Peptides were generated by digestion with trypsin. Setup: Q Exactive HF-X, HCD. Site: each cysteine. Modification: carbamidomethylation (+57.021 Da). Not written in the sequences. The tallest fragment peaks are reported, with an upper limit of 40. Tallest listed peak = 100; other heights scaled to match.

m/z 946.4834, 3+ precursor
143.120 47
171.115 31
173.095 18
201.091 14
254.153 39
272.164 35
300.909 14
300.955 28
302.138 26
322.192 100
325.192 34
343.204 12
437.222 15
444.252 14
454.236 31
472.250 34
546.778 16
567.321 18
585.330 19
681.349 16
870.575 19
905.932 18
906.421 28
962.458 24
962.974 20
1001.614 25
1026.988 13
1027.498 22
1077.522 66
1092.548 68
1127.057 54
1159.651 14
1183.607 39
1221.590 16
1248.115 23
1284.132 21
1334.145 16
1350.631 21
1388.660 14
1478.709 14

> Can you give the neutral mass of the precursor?
The expression (m/z − 1.00728) × 3 evaluates to 2836.428 Da.

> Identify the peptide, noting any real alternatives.
GLTAEIVTEISNMKEEPQWMLDFR (prob. 99%)

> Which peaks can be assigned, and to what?
mz,ion
322.192,y2+
437.222,y3+
681.349,y5+
1092.548,y8+
546.778,y8++
1221.590,y9+
1350.631,y10+
1478.709,y11+
905.932,y14++
962.458,y15++
1026.988,y16++
1077.522,y17++
1127.057,y18++
1183.607,y19++
1248.115,y20++
1334.145,y22++
171.115,b2+
272.164,b3+
343.204,b4+
472.250,b5+
585.330,b6+
254.153,b3-H2O+
325.192,b4-H2O+
454.236,b5-H2O+
567.321,b6-H2O+
143.120,a2+
444.252,a5+
173.095,internal TA
201.091,internal AE
302.138,internal TAE
1027.498,y16++ isotope

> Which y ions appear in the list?
y2, y3, y5, y8, y9, y10, y11, y14, y15, y16, y17, y18, y19, y20 and y22.

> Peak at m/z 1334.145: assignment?
Peak m/z 1334.145 -> y22++: the last 22 residues (TAEIVTEISNMKEEPQWMLDFR), charge 2+.

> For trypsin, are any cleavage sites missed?
Count: 1. Location: after K14.

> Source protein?
Fe-S cluster assembly protein SufB (sufB, A0A1D2KL64, Brochothrix thermosphacta), residues 28 to 51.